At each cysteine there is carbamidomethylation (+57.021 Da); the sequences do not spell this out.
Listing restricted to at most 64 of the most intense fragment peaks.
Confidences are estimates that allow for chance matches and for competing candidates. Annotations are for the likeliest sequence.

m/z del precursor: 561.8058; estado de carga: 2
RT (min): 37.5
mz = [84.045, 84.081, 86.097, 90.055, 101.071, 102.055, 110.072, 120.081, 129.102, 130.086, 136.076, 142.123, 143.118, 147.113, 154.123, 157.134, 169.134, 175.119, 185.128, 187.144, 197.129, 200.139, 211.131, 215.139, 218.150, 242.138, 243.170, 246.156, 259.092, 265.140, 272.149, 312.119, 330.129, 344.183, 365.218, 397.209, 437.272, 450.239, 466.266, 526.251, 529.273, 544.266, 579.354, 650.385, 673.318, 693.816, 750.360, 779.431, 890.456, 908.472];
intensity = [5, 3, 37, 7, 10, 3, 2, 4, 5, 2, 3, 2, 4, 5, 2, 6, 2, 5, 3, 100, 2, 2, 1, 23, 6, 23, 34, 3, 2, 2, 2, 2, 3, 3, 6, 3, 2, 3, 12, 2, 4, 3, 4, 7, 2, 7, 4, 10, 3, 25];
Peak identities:
- Imm-E-H2O, 84.045
- Imm-K-NH3, 84.081
- Imm-L/I, 86.097
- Imm-E, 102.055
- Imm-F, 120.081
- y1-H2O, 129.102
- y1-NH3, 130.086
- y1, 147.113
- AI-CO internal, 157.134
- AI internal, 185.128
- a2, 187.144
- b2-H2O, 197.129
- y2-H2O, 200.139
- b2, 215.139
- y2, 218.150
- EE internal, 259.092
- EEA-H2O internal, 312.119
- EEA internal, 330.129
- b3, 344.183
- y3, 365.218
- y4, 466.266
- b5-H2O, 526.251
- b5, 544.266
- y5, 579.354
- y6, 650.385
- y7, 779.431
- y8-H2O, 890.456
- y8, 908.472
Candidate sequences: {"TLEEAITFAK": "confident, 99%"}
Modified residues: none | Molecular formula: C51H83N11O17 | Mass error: +0.2 ppm | Explained intensity: 69% | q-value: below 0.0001 | Protein match: Tetratricopeptide repeat protein (MXAN_6891, Q1CX67) | Taxon: Myxococcus xanthus

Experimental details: Biological source: Myxococcus xanthus DK 1622. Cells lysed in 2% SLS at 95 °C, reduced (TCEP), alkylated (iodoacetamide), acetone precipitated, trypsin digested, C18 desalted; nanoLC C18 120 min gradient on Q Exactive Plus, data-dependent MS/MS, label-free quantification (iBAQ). Sample details: strain: DK1622 derivative. Digestion enzyme: trypsin.